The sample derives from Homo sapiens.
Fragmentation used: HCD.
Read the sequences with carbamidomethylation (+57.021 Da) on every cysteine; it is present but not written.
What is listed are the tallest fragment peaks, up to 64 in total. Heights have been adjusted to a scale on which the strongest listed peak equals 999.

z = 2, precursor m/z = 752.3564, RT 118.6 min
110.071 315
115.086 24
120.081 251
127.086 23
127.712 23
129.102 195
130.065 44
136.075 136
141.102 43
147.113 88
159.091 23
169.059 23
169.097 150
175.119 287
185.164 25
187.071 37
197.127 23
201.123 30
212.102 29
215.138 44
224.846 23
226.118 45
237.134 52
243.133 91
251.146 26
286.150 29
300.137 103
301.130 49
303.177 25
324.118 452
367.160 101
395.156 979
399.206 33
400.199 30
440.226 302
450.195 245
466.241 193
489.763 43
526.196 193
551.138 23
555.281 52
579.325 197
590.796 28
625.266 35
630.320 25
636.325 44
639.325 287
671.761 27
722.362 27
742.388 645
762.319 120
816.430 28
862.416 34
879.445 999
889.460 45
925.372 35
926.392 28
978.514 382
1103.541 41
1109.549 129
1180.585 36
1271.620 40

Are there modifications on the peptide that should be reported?
Yes, record cyclisation to pyroglutamate on the N-terminus.

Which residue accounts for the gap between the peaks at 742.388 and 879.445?
The gap equals 137.057 and corresponds to histidine (H), which has a residue mass of 137.059.

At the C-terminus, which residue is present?
Arginine (R)

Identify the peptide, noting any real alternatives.
[Gln->pyro-Glu]-QDPAMVHYIYQR
Assignment confidence: 99%

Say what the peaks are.
110.071 Imm-H | 136.075 Imm-Y | 141.102 int(PA-CO) | 169.097 int(PA) | 175.119 y1 | 237.134 int(VH) | 286.150 y2-NH3 | 300.137 int(PAM) | 301.130 int(HY) | 303.177 y2 | 324.118 b3 | 367.160 a4 | 395.156 b4 | 399.206 int(PAMV) | 400.199 int(VHY) | 440.226 y6^2 | 466.241 y3 | 489.763 y7^2 | 526.196 b5 | 555.281 y8^2 | 579.325 y4 | 590.796 y9^2 | 625.266 b6 | 639.325 y10^2 | 742.388 y5 | 762.319 b7 | 862.416 y6-NH3 | 879.445 y6 | 978.514 y7 | 1109.549 y8 | 1180.585 y9

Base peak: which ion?
mz=879.445; ion=y6; description=the last 6 residues (HYIYQR), charge 1+